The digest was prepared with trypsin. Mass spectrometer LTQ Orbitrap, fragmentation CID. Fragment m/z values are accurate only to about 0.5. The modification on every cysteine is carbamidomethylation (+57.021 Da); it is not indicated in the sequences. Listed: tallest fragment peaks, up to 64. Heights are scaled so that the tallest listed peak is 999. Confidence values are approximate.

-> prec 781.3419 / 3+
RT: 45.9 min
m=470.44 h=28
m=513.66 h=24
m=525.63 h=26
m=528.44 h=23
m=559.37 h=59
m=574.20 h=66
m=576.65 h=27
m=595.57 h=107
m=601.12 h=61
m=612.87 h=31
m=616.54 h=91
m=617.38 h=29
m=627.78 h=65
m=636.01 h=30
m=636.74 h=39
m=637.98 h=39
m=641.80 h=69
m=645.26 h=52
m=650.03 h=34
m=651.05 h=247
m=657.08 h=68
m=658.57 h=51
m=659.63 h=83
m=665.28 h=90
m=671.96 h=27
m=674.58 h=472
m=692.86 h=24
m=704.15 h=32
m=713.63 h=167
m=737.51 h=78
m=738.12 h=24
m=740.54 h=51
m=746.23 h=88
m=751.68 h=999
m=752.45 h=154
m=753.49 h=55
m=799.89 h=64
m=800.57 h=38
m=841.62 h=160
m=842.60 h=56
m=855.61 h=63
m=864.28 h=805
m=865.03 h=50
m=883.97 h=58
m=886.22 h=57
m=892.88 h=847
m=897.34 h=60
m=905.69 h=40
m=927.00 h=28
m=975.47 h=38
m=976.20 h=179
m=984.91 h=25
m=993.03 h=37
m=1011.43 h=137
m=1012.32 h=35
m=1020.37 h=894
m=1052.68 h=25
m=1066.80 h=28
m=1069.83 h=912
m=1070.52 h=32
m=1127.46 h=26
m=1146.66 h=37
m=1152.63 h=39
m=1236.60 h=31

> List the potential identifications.
DGWHSWPIAHQWPQGPSAVDA
Conf.: 0.99

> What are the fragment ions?
751.68: b12++ or b20+++; 1069.83: b19++; 1020.37: b18++; 892.88: b15++; 864.28: b14++; 713.63: b19+++; 841.62: y9; 1011.43: b18-NH3++ or b18-H2O++; 595.57: b15+++; 616.54: y7; 799.89: b13++; 559.37: y6; 842.60: y9 13C; 617.38: y7 13C

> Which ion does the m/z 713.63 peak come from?
The identity of the m/z 713.63 peak is b19+++: the first 19 residues (DGWHSWPIAHQWPQGPSAV), charge 3+.

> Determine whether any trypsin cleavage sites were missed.
There are none.

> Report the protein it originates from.
Hemopexin (HPX, P02790), residues 290 to 310.